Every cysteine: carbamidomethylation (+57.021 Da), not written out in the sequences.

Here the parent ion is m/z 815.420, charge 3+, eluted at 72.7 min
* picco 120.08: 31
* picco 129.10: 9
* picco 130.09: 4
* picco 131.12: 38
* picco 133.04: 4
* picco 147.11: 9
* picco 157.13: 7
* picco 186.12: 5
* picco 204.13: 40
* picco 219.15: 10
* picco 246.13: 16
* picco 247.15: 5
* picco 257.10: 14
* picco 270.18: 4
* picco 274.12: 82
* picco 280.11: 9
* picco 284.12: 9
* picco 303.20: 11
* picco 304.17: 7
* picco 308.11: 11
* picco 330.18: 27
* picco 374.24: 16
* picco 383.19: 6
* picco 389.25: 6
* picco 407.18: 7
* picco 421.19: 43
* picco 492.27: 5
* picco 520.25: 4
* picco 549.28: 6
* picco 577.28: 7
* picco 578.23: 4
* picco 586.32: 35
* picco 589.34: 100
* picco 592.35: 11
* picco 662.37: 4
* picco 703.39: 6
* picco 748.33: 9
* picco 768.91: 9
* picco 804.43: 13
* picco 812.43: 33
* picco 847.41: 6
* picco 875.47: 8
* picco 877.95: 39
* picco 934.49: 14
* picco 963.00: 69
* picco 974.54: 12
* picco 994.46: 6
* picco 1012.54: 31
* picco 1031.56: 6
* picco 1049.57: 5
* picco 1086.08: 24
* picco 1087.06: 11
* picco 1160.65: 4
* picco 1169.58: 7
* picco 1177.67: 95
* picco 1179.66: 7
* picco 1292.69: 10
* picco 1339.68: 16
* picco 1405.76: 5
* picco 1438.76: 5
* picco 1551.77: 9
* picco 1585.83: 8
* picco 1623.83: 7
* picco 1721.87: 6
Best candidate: LCFVGLMSMIDPPRAAVPDAVGK, firm, 99%
Modified residues: only the fixed ones; Elemental formula: C108H178N28O30S3; Theoretical neutral mass: 2443.2426 Da; Share of listed intensity explained: 75%; Bonds covered: 15 of 22; Precursor neutral mass: 2443.238 Da
Ions assigned:
ion	m/z
y1	147.11
y2	204.13
y3	303.20
y4	374.24
y6	586.32
y12	1177.67
y12 2+	589.34
y13	1292.69
y14	1405.76
y14 2+	703.39
y15 2+	768.91
y16 2+	812.43
y17 2+	877.95
y18 2+	934.49
y19 2+	963.00
y20 2+	1012.54
y21 2+	1086.08
b2	274.12
b3	421.19
b5	577.28
y1-H2O	129.10
y1-NH3	130.09
y2-H2O	186.12
y12-NH3	1160.65
a2	246.13
int. VGL	270.18
int. CF-CO	280.11
int. PDA	284.12
int. FVG	304.17
int. CF	308.11
int. AVPD	383.19
int. CFV	407.18
int. PPRAAV	592.35
imm. F	120.08
imm. C(cam)	133.04

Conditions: The study's record names Homo sapiens and Mus musculus. Mouse cerebellum lysed in 8 M urea, in-solution trypsin digestion, label-free nLC-ESI-MS/MS on Orbitrap Exploris 480; sacsin immunoprecipitation eluates from differentiated SH-SY5Y cells analysed on Q Exactive HF. Conditions of this sample: strain: C57BL/6; material: cerebellum; genotype: Sacs knockout; extract: whole tissue lysate (8 M urea); method: Orbitrap Exploris 480. The enzyme used for digestion was trypsin. Ions fragmented via HCD.